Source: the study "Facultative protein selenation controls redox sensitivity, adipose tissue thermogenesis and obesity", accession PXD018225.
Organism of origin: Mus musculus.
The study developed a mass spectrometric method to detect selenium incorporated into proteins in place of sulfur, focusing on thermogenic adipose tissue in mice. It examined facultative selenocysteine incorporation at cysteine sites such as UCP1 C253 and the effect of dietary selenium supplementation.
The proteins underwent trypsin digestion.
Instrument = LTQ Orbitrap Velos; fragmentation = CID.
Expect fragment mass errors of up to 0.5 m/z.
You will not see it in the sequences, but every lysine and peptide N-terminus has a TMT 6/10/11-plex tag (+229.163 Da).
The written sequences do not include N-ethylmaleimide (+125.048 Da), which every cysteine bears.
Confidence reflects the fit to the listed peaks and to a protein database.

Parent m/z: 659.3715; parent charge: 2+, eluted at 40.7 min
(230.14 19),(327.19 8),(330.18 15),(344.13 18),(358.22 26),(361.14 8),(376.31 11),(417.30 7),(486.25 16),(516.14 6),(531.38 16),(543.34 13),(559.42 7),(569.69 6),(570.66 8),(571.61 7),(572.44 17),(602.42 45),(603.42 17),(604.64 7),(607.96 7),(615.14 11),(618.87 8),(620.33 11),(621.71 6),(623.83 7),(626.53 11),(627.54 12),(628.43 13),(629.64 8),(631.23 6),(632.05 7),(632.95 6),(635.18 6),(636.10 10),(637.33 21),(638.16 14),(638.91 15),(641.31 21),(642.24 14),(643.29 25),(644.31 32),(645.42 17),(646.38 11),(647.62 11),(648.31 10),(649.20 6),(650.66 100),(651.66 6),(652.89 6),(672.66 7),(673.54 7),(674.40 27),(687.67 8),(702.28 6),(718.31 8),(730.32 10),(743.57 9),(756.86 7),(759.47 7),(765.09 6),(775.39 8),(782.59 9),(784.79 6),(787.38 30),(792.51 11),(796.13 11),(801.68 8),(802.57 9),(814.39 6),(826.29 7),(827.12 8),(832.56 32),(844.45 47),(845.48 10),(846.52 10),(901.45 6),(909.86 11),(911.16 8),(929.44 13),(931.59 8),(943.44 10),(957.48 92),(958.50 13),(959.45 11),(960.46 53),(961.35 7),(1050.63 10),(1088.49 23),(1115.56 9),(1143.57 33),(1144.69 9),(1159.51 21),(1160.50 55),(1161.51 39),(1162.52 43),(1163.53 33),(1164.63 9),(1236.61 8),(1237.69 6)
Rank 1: QQGMLGLWR, firm
Modified residues: only the fixed ones
Precursor error: +4.4 ppm
Cleavages seen: 8 of 8
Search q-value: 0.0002
From protein: Solute carrier family 25 member 34 (Slc25a34, A2ADF7)
Neutral mass: 1316.728 Da
Peak identities:
- y2, 361.14
- y4, 531.38
- y5, 644.31
- y6, 775.39
- y7, 832.56
- y8, 960.46
- b1, 358.22
- b2, 486.25
- b3, 543.34
- b4, 674.40
- b5, 787.38
- b6, 844.45
- b7, 957.48
- b8, 1143.57
- y2-NH3, 344.13
- y7-H2O, 814.39
- y8-NH3, 943.44
- a1, 330.18
- a5, 759.47
- a8, 1115.56
- precursor-H2O^2+, 650.66
- y5 M+1, 645.42
- b6 M+1, 845.48
- b7 M+1, 958.50
- y8 M+1, 961.35
- b8 M+1, 1144.69